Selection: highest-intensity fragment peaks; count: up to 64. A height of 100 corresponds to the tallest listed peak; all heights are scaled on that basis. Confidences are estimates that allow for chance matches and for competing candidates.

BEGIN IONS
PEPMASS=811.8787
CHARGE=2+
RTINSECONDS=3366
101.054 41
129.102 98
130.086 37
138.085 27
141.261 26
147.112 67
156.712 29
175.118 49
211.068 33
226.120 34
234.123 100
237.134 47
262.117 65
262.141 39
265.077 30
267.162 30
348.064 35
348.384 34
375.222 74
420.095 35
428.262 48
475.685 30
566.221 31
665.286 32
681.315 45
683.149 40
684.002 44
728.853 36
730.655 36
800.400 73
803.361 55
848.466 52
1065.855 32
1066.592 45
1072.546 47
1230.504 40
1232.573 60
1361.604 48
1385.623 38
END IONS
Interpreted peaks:
- y(1)-H2O, 129.102
- y(1)-NH3, 130.086
- y(1), 147.112
- a(2), 234.123
- b(2), 262.117
- y(2), 262.141
- y(3), 375.222
- b(10)-H2O 2+, 566.221
- b(12) 2+, 681.315
- prec-NH3 2+, 803.361
- y(8), 848.466
- y(10), 1072.546
- b(11)-H2O, 1230.504
- y(11), 1232.573
- b(12), 1361.604
Peptide: NFEC(cam)SHSSLSVLDK [99%]
PTMs: carbamidomethylation on C4
Elemental formula: C68H107N19O25S
Calculated monoisotopic mass: 1621.7406 Da
Mass error: +1.4 ppm
Matched intensity: 49%

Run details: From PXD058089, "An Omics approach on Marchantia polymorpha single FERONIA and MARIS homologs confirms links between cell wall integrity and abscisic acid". Biological source: Marchantia polymorpha. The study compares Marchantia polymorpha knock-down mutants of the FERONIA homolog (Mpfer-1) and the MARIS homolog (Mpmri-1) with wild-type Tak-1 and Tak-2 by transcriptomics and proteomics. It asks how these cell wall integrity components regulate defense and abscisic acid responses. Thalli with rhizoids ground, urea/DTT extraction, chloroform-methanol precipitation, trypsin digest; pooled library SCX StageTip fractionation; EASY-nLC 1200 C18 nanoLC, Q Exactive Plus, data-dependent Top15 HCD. The sample: run type: fraction series; material: thallus with rhizoids; pooled conditions: Tak-1, Tak-2, Mpfer-1, Mpmri-1; extract: strong cation exchange fractionation; fraction: SCX fraction 8. enzyme=trypsin. MS2 spectra: HCD, acquired on Q Exactive Plus.